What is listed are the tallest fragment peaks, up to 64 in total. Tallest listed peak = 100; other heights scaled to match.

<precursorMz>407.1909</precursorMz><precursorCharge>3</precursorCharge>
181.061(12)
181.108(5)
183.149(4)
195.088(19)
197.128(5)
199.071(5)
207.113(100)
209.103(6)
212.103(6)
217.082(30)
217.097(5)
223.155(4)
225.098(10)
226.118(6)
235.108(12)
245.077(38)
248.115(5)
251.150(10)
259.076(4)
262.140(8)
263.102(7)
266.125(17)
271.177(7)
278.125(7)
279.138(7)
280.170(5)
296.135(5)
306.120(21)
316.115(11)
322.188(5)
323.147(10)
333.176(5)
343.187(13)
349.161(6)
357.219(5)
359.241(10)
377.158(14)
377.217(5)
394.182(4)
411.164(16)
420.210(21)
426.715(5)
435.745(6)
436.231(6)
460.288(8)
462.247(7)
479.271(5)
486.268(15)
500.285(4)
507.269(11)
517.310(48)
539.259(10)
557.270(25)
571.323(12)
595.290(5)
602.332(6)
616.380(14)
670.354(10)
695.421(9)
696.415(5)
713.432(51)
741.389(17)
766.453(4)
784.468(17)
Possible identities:
#1 SFDEALHSADK, 0.99
Modifications: none | Theoretical neutral mass: 1218.5517 Da | Precursor error: -0.7 ppm | Explained intensity: 34% | Protein match: DUF3856 domain-containing protein (CT2138, Q8KAL8) | Protein positions: 71-81 | Protein's organism: Chlorobaculum tepidum | Precursor neutral mass: 1218.551 Da
Fragment assignments:
207.113 → a2
217.097 → b2-18
235.108 → b2
262.140 → y2
278.125 → internal-HSA-18
279.138 → y5^2
296.135 → internal-HSA
316.115 → internal-DEA
322.188 → internal-ALH
333.176 → y3
411.164 → internal-HSAD
420.210 → y4
426.715 → y8-18^2
539.259 → y5-18
557.270 → y5
670.354 → y6
741.389 → y7
Likely co-fragmented peptide: LQGHAPVGTAIR (3+, m/z 407.24): y3 359.241, b4 436.231, y4 460.288, b5 507.269, y5 517.310, y6 616.380, y7 713.432, y8 784.468

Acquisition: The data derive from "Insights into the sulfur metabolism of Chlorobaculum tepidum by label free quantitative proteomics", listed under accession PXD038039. The origin of the sample is Chlorobaculum tepidum TLS. Recorded for this sample: material: whole cell lysate; time: 40 hours post incubation. The sample was digested using trypsin. Dissociation method: HCD.